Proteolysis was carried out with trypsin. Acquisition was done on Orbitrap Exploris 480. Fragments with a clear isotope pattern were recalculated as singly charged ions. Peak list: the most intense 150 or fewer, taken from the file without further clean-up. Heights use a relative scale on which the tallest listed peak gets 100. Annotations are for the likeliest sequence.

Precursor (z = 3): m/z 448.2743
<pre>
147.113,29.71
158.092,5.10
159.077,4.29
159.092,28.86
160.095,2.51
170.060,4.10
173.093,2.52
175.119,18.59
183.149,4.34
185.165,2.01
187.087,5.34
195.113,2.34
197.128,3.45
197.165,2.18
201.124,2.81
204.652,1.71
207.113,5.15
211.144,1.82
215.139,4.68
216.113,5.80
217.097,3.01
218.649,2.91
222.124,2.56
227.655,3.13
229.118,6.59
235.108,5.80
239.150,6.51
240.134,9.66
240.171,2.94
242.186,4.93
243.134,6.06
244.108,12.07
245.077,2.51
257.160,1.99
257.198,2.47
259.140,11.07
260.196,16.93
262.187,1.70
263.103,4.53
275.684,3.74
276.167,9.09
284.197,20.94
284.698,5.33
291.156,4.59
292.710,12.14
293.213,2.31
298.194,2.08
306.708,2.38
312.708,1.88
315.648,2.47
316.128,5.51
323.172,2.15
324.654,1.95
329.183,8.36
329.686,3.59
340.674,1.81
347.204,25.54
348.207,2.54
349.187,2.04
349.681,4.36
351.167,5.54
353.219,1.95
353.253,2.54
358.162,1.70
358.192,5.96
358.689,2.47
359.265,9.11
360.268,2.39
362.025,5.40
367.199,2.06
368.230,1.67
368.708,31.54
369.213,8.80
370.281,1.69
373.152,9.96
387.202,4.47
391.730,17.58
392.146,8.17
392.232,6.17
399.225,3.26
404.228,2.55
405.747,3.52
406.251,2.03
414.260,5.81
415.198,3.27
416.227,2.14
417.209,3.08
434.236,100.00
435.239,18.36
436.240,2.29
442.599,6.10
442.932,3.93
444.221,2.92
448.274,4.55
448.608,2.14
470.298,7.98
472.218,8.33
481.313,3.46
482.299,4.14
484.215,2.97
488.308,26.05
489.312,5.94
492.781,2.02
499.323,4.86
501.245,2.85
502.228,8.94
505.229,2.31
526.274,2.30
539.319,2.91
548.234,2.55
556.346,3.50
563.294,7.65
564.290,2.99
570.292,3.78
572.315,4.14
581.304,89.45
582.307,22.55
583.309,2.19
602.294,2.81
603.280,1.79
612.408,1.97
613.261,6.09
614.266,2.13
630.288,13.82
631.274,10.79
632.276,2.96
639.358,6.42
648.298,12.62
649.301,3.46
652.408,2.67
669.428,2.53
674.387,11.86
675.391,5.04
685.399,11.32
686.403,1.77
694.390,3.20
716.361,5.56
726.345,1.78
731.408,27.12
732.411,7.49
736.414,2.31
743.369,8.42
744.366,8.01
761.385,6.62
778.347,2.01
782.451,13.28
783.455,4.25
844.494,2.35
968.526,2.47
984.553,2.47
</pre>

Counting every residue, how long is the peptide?
A total of 11 residues.

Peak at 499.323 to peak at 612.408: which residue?
Peak-to-peak difference 113.085; matches leucine or isoleucine (L/I), residue mass 113.084.

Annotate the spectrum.
147.113: y_1, 260.196: y_2, 359.265: y_3, 488.308: y_4, 674.387: y_5, 731.408: y_6, 844.494: y_7, 257.198: b_2, 370.281: b_3, 499.323: b_4, 612.408: b_5, 306.708: b_5++, 669.428: b_6, 984.553: b_8, 492.781: b_8++, 242.186: y_2-H2O, 470.298: y_4-H2O, 329.183: y_5-NH3++, 240.171: b_2-NH3, 353.253: b_3-NH3, 481.313: b_4-H2O, 482.299: b_4-NH3, 298.194: b_5-NH3++, 652.408: b_6-NH3, 442.599: precursor-NH3+++, 448.274: precursor+++, 373.152: GWE internal, 415.198: WEV internal, 472.218: GWEV internal, 159.092: imm. W, 160.095: imm. W isotope, 329.686: y_5-NH3++ isotope, 360.268: y_3 isotope, 442.932: precursor-NH3+++ isotope, 448.608: precursor+++ isotope, 489.312: y_4 isotope, 675.391: y_5 isotope, 732.411: y_6 isotope

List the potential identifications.
1. KKIELGWEVIK, confident, 99%

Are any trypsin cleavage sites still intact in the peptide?
2 missed, following K1 and K2.